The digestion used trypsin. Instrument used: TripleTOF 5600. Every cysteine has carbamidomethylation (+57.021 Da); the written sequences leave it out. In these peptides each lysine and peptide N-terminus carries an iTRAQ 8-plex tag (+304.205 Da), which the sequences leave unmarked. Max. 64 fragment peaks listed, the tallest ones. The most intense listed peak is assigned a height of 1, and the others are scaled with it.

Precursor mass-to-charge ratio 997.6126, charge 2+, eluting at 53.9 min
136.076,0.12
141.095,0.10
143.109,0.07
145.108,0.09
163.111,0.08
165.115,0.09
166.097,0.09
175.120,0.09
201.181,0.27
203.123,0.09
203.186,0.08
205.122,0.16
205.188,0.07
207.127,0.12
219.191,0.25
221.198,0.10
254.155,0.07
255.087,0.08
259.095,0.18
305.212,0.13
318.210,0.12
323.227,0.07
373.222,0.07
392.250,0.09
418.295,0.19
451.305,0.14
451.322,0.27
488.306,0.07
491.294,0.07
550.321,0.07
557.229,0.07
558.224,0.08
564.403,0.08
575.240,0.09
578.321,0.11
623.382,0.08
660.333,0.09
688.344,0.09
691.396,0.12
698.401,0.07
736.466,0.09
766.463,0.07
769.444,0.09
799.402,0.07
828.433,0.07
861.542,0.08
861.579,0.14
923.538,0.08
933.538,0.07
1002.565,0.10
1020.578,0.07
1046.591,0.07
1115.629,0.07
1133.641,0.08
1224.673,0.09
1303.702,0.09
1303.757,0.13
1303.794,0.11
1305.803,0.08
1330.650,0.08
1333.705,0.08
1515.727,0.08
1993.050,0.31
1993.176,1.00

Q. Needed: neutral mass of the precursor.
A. The value is 1993.211 Da, the product of (m/z − 1.00728) and 2.

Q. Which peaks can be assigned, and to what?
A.
- intact tag, 305.212
- b1, 392.250
- y1, 451.322
- a2, 550.321
- y2, 564.403
- b2, 578.321
- b3, 691.396
- y5, 861.579
- b5, 933.538
- b6-H2O, 1002.565
- b6, 1020.578
- b7-H2O, 1115.629
- b7, 1133.641
- y9, 1303.794

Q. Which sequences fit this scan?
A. SWIIESLPSILK
Estimated confidence: 99%

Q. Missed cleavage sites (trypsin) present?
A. No, none.

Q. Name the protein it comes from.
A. Heat shock 70 kDa protein, mitochondrial (Ahy_A10g050887, A0A445BAR6), residues 1295 to 1306; it is shared, with other genes numbering 1.

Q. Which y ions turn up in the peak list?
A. y1, y2, y5 and y9.

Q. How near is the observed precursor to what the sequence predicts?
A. The expected m/z is 997.6109, making the error +1.7 ppm.